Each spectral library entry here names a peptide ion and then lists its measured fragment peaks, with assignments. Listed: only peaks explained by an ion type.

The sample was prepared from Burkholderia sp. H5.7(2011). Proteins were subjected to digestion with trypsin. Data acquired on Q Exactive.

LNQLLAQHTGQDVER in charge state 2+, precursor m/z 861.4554
175.1192 21 y1
214.1556 5 QL-CO internal
228.1346 20 b2
242.1505 8 QL internal
243.1095 18 NQ internal
304.1621 7 y2
339.1667 13 b3-NH3
355.2352 5 QLL internal
356.1931 94 b3
403.2303 31 y3
441.2844 9 a4
452.2513 14 b4-NH3
469.2779 43 b4
471.2283 5 y8++
518.2587 9 y4
554.3671 5 a5
565.3376 5 b5-NH3
570.7718 7 y10++
582.3618 12 b5
627.3180 11 y11++
636.3741 6 b6-NH3
646.3195 5 y5
653.3995 9 b6
683.8597 12 y12++
703.3378 30 y6
738.8847 5 y13-H2O++
739.3795 19 y13-NH3++
747.8857 7 y13++
748.3909 8 y13++ isotope
781.4617 4 b7
804.3861 47 y7
804.9099 11 y14++
852.4485 16 precursor-H2O++
852.9432 34 precursor-NH3++
890.5258 4 a8
918.5166 8 b8
923.4265 5 y8-H2O
924.4179 6 y8-NH3
941.4453 77 y8
1019.5723 6 b9
1051.4908 8 y9-H2O
1052.4791 19 y9-NH3
1069.5028 48 y9
1122.5325 5 y10-H2O
1123.5249 7 y10-NH3
1140.5421 100 y10
1253.6272 55 y11
1319.6720 6 b12
1366.7104 19 y12
1494.7732 4 y13
P(correct): 99%

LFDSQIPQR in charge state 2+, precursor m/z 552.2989
84.0452 7 imm. Q-NH3
86.0971 100 imm. L/I
101.0716 7 imm. Q
112.0873 2 imm. R-NH3
120.0812 63 imm. F
158.0928 2 y1-NH3
175.1192 21 y1
198.0880 2 SQ-H2O internal
203.0662 3 DS internal
216.0981 6 SQ internal
226.1186 4 PQ internal
233.1651 62 a2
235.1084 3 FD-CO internal
261.1600 15 b2
263.1036 5 FD internal
303.1759 3 y2
313.1138 3 DSQ-H2O internal
331.1240 5 DSQ internal
376.1874 9 b3
383.2037 16 y3-NH3
400.2305 64 y3
444.2096 3 DSQI internal
478.1912 2 FDSQ internal
496.2870 3 y4-NH3
513.3167 18 y4
573.2690 2 b5-H2O
591.2797 4 b5
641.3763 10 y5
728.4061 39 y6
825.4191 5 y7-H2O
826.4119 5 y7-NH3
843.4329 80 y7
990.5021 16 y8
P(correct): 99%